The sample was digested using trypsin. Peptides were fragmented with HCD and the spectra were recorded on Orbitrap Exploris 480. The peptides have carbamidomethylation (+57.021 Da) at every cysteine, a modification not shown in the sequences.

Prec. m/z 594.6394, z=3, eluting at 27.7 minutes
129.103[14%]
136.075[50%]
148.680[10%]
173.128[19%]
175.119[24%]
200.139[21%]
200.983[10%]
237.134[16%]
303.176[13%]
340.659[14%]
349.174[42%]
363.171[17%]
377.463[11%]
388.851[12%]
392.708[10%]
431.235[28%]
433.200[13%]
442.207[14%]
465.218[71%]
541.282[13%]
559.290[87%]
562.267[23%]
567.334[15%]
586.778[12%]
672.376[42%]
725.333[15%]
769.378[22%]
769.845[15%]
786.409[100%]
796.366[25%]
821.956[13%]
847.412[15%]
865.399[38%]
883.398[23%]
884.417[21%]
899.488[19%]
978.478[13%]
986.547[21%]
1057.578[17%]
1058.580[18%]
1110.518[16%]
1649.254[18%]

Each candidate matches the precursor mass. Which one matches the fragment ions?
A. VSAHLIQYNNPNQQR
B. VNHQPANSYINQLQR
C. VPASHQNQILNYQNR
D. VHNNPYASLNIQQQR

VHNNPYASLNIQQQR, option D.

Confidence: very high, 98%
Identified fragments: 136.075 immonium Y | 175.119 y1 | 237.134 b2 | 303.176 y2 | 363.171 b6++ | 431.235 y3 | 433.200 b8-H2O++ | 442.207 b8++ | 465.218 b4 | 541.282 y4-H2O | 559.290 y4 | 562.267 b5 | 672.376 y5 | 725.333 b6 | 786.409 y6 | 796.366 b7 | 865.399 b8-H2O | 883.398 b8 | 899.488 y7 | 978.478 b9-H2O | 986.547 y8 | 1057.578 y9 | 1058.580 y9 isotope | 1110.518 b10